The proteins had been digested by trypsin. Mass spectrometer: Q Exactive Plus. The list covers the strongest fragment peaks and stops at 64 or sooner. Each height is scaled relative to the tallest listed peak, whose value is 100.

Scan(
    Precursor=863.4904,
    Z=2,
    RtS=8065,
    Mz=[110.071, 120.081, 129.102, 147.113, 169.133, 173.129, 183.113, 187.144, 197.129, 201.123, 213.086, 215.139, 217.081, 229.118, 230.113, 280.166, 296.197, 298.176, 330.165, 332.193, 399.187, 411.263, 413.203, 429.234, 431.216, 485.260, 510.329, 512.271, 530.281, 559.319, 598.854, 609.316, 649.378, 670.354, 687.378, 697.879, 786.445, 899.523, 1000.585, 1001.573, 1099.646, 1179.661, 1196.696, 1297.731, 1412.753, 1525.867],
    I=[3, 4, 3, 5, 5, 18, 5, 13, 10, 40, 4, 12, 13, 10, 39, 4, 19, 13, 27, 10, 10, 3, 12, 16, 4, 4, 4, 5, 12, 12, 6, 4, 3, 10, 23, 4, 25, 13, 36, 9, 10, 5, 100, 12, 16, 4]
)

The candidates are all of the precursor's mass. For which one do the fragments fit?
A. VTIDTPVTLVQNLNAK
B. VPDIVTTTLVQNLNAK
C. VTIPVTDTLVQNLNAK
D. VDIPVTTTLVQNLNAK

A
Matched fragment ions of the b and y series: 16 for A, 8 for B, 12 for C and 7 for D.

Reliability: 99%
Peak assignments: 147.113 [y1], 332.193 [y3], 559.319 [y5], 687.378 [y6], 786.445 [y7], 899.523 [y8], 1000.585 [y9], 1099.646 [y10], 1196.696 [y11], 598.854 [y11++], 1297.731 [y12], 649.378 [y12++], 1525.867 [y14], 201.123 [b2], 429.234 [b4], 530.281 [b5], 129.102 [y1-H2O], 670.354 [y6-NH3], 1179.661 [y11-NH3], 697.879 [y13-H2O++], 183.113 [b2-H2O], 296.197 [b3-H2O], 512.271 [b5-H2O], 609.316 [b6-H2O], 173.129 [a2], 169.133 [internal PV-CO], 187.144 [internal TI-CO], 197.129 [internal PV], 215.139 [internal TI], 217.081 [internal DT], 229.118 [internal ID], 280.166 [internal TPV-H2O], 298.176 [internal TPV], 330.165 [internal TID], 411.263 [internal PVTL], 413.203 [internal DTPV], 431.216 [internal TIDT], 510.329 [internal PVTLV]